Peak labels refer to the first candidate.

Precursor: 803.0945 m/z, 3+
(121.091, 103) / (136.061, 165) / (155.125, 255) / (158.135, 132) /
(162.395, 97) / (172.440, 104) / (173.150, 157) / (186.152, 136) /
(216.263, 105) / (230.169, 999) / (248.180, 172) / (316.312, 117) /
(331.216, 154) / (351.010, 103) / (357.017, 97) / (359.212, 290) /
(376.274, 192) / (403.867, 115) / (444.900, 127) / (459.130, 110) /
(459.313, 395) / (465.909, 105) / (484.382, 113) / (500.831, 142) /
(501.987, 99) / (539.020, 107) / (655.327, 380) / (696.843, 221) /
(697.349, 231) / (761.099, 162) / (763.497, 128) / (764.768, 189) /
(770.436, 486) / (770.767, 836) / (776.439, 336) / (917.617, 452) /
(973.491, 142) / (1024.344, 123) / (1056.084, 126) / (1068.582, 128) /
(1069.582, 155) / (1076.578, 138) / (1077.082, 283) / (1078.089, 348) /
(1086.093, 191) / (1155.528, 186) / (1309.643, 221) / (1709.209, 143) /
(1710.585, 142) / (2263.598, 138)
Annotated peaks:
ion	m/z
y1 +K(+229.16)	376.274
y4 +PSK(+229.16)	917.617
y4++	459.313
b1 +(+229.16)-E	359.212
b8	1309.643
b8++	655.327
y5-H3PO4++	500.831
b9-H3PO4++	696.843
a1	331.216
precursor-H3PO4+++	770.436
whole tag	230.169
b9-H3PO4++ isotope	697.349
precursor-H3PO4+++ isotope	770.767
Candidate peptides: {"(+229.16)-ESSSC(+57.02)GK(+229.16)DT(+79.97)PSK(+229.16)K(+229.16)": "90%"}
Modifications: a TMT 6/10/11-plex tag on the N-terminus, carbamidomethylation on C5, a TMT 6/10/11-plex tag on K7, phosphorylation on T9, a TMT 6/10/11-plex tag on K12 and a TMT 6/10/11-plex tag on K13
Molecular formula: C87[13C]16H176N21[15N]4O35PS
Calculated mass: 2406.2637 Da
Error: -0.8 ppm
Intensity explained: 47%
Bond coverage: 4 of 12
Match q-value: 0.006
Protein match: mRNA cap guanine-N(7) methyltransferase (RNMT, O43148)
Protein positions: 69-81
Taxon: Homo sapiens
Residues the ladder does not order: S2-D8, P10-K12

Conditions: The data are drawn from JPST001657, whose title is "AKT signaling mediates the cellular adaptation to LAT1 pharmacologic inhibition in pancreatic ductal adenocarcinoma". Taxonomy: Homo sapiens. Cleaved with trypsin. The mass spectrometer was Q Exactive.